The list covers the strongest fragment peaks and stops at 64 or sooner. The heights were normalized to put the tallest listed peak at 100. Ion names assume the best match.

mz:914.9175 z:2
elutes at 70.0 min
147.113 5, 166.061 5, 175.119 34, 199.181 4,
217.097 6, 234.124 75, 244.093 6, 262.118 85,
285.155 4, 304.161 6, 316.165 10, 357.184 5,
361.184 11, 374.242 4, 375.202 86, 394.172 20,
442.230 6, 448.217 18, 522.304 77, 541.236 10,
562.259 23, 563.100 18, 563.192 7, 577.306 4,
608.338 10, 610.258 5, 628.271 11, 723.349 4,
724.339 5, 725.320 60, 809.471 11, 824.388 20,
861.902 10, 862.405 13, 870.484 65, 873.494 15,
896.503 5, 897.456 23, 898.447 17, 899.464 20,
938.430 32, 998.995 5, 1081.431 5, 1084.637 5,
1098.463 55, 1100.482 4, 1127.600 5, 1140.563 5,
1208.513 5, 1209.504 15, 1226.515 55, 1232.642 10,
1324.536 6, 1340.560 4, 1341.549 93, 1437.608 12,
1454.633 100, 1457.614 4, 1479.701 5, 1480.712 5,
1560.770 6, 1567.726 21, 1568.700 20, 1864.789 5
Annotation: 175.119 is y1 +R, 304.161 is y2 +Q[Deamidated], 361.184 is y3 +G, 448.217 is y4 +S, 562.259 is y5 +N, 725.320 is y6 +Y, 824.388 is y7 +V, 938.430 is y8 +N, 1098.463 is y9 +C[Carbamidomethyl], 1226.515 is y10 +Q, 1341.549 is y11 +D, 1454.633 is y12 +L, 1567.726 is y13 +I, 262.118 is b2 +NF, 375.202 is b3 +I, 1081.431 is y9-NH3, 1208.513 is y10-H2O, 1209.504 is y10-NH3, 1324.536 is y11-NH3, 1437.608 is y12-NH3, 234.124 is a2, 244.093 is int DQ, 374.242 is int FIL
Likeliest peptide: NFILDQC[Carbamidomethyl]NVYNSGQ[Deamidated]R
Chance of being right: 0.99
Close rivals: nothing close
Mods: carbamidomethylation on C7 and deamidation on Q14; Monoisotopic mass: 1827.8210 Da; Bond coverage: 13 of 14; Protein: Heterogeneous nuclear ribonucleoprotein U-like protein 2 (HNRNPUL2, Q1KMD3); Position in protein: 532-546

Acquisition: The biological material was derived from Homo sapiens. Conditions of this sample: strain: NB4; material: cells; medium: RPMI-1640; method: label-free nanoLC-MS/MS, Q Exactive, Top10 HCD. Protein digestion was performed with trypsin. Fragmentation | HCD.